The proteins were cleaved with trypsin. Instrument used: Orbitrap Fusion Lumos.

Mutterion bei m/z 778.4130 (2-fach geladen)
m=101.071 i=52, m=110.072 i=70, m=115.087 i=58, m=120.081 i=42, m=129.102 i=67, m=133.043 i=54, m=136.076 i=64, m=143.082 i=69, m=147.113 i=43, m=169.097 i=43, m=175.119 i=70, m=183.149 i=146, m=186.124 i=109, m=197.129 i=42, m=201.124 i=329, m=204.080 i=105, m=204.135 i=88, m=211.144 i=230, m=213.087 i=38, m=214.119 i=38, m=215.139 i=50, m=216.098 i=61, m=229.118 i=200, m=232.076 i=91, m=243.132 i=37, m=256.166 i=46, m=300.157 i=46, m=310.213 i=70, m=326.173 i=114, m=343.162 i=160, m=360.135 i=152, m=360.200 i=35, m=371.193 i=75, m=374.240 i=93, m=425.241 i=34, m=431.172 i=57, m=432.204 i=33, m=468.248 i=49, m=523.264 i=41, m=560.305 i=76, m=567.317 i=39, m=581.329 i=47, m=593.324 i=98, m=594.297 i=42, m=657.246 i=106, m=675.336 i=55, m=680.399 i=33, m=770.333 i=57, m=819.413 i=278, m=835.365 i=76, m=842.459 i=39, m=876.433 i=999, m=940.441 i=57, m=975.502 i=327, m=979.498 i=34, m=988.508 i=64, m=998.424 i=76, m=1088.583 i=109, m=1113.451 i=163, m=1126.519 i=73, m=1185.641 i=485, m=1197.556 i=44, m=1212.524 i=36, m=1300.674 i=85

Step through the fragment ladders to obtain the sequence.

With a charge of 2+, the precursor at m/z 778.4130 amounts to 1554.811 Da as a neutral molecule.

y ladder, read from the C-terminal end, beginning with water plus a proton (19.018):
y1 175.119: +156.101 = R
y3 360.200: +185.081 = a gap, perhaps A + N, or G + Q
y4 523.264: +163.064 = Y
y5 594.297: +71.033 = A
y7 819.413: +225.116 = a gap, perhaps P + Q
y8 876.433: +57.020 = G
y9 975.502: +99.069 = V
y10 1088.583: +113.081 = L/I
y11 1185.641: +97.058 = P
y12 1300.674: +115.033 = D
Between the last y ion and the whole peptide (MH+): 255.14 = an unresolved gap

b series from the N-terminal end, starting value H+ (1.007):
b2 143.082: +142.075 = perhaps A + A
b3 256.166: +113.084 = L/I
b4 371.193: +115.027 = D
b5 468.248: +97.055 = P
b6 581.329: +113.081 = L/I
b7 680.399: +99.070 = V

These steps get as far as {142.075}LDPLVG{225.116}AY{185.081}R, leaving the gaps open. Any L could be I.

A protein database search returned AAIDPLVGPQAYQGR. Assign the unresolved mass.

142.075 = AA (calculated 142.074)
225.116 = PQ (calculated 225.111)
185.081 = QG (calculated 185.080)
The whole peptide comes to 1554.815 Da, against 1554.811 measured.

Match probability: 99%
Peak labels: y1+ 175.119 | y3+ 360.200 | y4+ 523.264 | y5+ 594.297 | y7+ 819.413 | y8+ 876.433 | y9+ 975.502 | y10+ 1088.583 | y11+ 1185.641 | y11++ 593.324 | y12+ 1300.674 | b2+ 143.082 | b3+ 256.166 | b4+ 371.193 | b5+ 468.248 | b6+ 581.329 | b7+ 680.399 | a2+ 115.087 | int(PL-CO) 183.149 | int(PL) 211.144 | int(DP) 213.087 | int(AID) 300.157 | int(PLV) 310.213 | int(IDP) 326.173 | int(DPLV) 425.241 | Q immonium 101.071 | Y immonium 136.076
Looks chimeric with: DINVDYC(cam)DGEGLGK [z=2] - y1+ 147.113 | y2+ 204.135 | b2+ 229.118 | b3+ 343.162 | y4+ 374.240 | y6+ 560.305 | y7+ 675.336 | y8+ 835.365 | y9+ 998.424 | y10+ 1113.451 | y11+ 1212.524